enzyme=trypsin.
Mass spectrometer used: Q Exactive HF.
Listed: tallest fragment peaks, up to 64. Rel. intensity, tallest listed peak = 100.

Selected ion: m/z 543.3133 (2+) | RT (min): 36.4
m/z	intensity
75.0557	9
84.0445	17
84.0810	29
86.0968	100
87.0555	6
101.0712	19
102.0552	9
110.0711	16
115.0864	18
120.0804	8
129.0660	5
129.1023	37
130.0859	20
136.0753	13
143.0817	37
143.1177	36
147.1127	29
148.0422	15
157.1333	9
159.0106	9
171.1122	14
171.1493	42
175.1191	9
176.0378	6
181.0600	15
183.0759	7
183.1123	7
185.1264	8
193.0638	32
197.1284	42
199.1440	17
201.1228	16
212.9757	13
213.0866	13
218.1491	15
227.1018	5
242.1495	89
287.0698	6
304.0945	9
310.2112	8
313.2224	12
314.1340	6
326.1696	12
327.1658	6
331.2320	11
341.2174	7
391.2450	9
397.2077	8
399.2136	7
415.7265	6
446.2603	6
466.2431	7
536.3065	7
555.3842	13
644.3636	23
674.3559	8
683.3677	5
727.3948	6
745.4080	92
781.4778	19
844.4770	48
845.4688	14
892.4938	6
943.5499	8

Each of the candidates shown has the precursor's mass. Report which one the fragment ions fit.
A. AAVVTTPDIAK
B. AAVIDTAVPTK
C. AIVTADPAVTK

Answer A: AAVVTTPDIAK.

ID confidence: 99%
Marked peaks: y1 (147.1127) | y2 (218.1491) | y3 (331.2320) | y4 (446.2603) | y6 (644.3636) | y7 (745.4080) | y8 (844.4770) | y9 (943.5499) | b2 (143.0817) | b3 (242.1495) | b4 (341.2174) | y1-H2O (129.1023) | y1-NH3 (130.0859) | y2-NH3 (201.1228) | y3-H2O (313.2224) | y7-H2O (727.3948) | a2 (115.0864) | int. AV-CO (143.1177) | int. IA-CO (157.1333) | int. AV (171.1122) | int. VV-CO (171.1493) | int. IA (185.1264) | int. VV (199.1440) | int. PD (213.0866) | int. TPD (314.1340) | int. PDI (326.1696) | int. PDIA (397.2077) | K-NH3 immonium (84.0810) | L/I immonium (86.0968)